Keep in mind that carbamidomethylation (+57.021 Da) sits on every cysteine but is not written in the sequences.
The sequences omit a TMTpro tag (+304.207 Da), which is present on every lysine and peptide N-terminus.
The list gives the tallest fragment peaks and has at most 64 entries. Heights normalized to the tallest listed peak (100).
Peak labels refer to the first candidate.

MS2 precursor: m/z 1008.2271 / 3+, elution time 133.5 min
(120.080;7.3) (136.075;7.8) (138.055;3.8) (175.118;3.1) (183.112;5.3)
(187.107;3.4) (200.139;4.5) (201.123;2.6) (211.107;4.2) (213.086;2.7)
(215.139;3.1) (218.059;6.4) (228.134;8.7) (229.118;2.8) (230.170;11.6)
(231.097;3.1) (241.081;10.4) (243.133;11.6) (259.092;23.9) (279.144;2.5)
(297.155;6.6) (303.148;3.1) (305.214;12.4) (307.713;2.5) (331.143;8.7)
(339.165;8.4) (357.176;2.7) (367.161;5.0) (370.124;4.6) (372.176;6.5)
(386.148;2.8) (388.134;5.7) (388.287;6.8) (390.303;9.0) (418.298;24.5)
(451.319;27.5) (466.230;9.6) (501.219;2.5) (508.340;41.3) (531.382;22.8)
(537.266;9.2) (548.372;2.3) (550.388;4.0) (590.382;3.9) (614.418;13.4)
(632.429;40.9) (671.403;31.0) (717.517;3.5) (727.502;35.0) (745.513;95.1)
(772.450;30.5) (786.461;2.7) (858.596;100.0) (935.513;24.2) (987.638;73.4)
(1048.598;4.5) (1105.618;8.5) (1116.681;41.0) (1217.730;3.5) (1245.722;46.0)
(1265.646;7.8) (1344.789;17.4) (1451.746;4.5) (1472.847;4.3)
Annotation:
Y immonium: 136.075
int. VS: 187.107
int. VQ-CO: 200.139
int. EV-CO: 201.123
int. EV-H2O: 211.107
int. IT: 215.139
int. CG: 218.059
int. VQ: 228.134
int. EV: 229.118
int. EE-CO: 231.097
int. EE-H2O: 241.081
int. LE: 243.133
int. EE: 259.092
intact tag: 305.214
int. CGL: 331.143
int. EVQ-H2O: 339.165
int. EVQ: 357.176
int. EEE-H2O: 370.124
int. LEE: 372.176
int. EEE: 388.134
a1: 390.303
b1: 418.298
y1: 451.319
int. LEEE: 501.219
y2: 508.340
b2: 531.382
b3-H2O: 614.418
b3: 632.429
y3: 671.403
a4: 717.517
b4-H2O: 727.502
b4: 745.513
y4: 772.450
b5: 858.596
y5: 935.513
b6: 987.638
y6: 1048.598
y7: 1105.618
b7: 1116.681
a8: 1217.730
b8: 1245.722
y8: 1265.646
b9: 1344.789
y10: 1451.746
b10: 1472.847
Proposed peptides: {"IITILEEEVQVSVCGLYTYGK": "confident"}
PTMs: only the fixed ones; Molecular formula: C125[13C]14H226N26[15N]4O41S; Monoisotopic mass: 3021.6594 Da; Intensity explained: 90%; Backbone bonds with an ion: 19 of 20; Protein match: Alpha-2-macroglobulin (A2M, Q7SIH1); Organism: Bos taurus; Measured neutral mass: 3021.659 Da

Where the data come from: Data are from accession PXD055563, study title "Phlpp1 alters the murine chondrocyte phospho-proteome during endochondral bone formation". Material from Mus musculus was analysed. Proteolysis was carried out with trypsin. MS used: Orbitrap Fusion Lumos.